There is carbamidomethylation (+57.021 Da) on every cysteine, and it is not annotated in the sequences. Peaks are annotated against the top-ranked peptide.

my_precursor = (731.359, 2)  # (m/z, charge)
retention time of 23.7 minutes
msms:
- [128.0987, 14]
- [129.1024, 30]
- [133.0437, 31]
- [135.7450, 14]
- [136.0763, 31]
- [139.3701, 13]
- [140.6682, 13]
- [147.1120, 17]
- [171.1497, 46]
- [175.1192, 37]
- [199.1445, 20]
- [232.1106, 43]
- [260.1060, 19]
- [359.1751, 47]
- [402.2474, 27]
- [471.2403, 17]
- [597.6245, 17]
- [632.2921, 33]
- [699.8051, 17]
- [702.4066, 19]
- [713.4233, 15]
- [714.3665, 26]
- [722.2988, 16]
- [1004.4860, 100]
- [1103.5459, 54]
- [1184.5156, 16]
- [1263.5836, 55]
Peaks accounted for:
m/z 129.1024: y1-H2O
m/z 133.0437: imm. C(cam)
m/z 136.0763: imm. Y
m/z 147.1120: y1
m/z 171.1497: a2
m/z 199.1445: b2
m/z 232.1106: internal VC-CO
m/z 260.1060: internal VC
m/z 359.1751: b3
m/z 632.2921: y11 2+
m/z 1004.4860: y9
m/z 1103.5459: y10
m/z 1184.5156: b11-H2O
m/z 1263.5836: y11
Candidate: VVCVGSNYADHIK [high, 90%]
Elemental formula: C63H100N18O20S; Theoretical neutral mass: 1460.7082 Da; Explained intensity: 69%; Cleavages seen: 4 of 12; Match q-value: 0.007; Precursor neutral mass: 1460.703 Da; Residues whose order the peaks leave open: G5-I12

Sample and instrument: Enzyme used for proteolysis: trypsin. Fragment spectra were generated by HCD and measured on LTQ Orbitrap Elite.